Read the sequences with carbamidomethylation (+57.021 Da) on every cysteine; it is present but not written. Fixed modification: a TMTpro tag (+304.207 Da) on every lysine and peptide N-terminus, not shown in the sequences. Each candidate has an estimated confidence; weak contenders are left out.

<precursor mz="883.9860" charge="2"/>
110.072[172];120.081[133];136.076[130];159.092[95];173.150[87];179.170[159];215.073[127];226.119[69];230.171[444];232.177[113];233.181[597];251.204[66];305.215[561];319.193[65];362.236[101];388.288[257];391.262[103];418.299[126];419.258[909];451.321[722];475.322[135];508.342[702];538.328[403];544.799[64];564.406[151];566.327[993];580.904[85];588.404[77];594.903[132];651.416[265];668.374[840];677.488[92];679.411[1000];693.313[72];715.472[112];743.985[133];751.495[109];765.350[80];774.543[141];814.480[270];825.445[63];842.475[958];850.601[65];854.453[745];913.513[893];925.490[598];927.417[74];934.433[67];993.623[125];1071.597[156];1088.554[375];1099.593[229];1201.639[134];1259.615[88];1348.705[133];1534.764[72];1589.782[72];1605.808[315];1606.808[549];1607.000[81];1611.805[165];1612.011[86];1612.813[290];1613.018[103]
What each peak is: y1 +K at 451.321, y2 +G at 508.342, y3 +C at 668.374, y4 +W at 854.453, y5 +A at 925.490, y6 +Y at 1088.554, y7 +L at 1201.639, y8 +F at 1348.705, b1 +N at 419.258, b2 +F at 566.327, b3 +L at 679.411, b4 +Y at 842.475, b5 +A at 913.513, b6 +W at 1099.593, b7 +C at 1259.615, b4-NH3 at 825.445, a1 at 391.262, a2 at 538.328, a3 at 651.416, a4 at 814.480, a6 at 1071.597, immonium F at 120.081, immonium Y at 136.076, immonium W at 159.092, whole tag at 305.215
Candidates, best first:
#1 NFLYAWCGK	0.99
Elemental formula: C71[13C]14H125N15[15N]4O19S | Monoisotopic mass: 1765.9471 Da | Precursor error: +5.9 ppm | Bond coverage: 8 of 8 | Residues whose order the peaks leave open: none

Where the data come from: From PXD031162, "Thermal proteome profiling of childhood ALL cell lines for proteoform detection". Species of origin: Homo sapiens. Recorded for this sample: material: cells; health: childhood B cell precursor acute lymphoblastic leukemia; extract: soluble protein after heat treatment; fraction: 55. Proteins were digested with trypsin. Instrument = Q Exactive HF; fragmentation = HCD.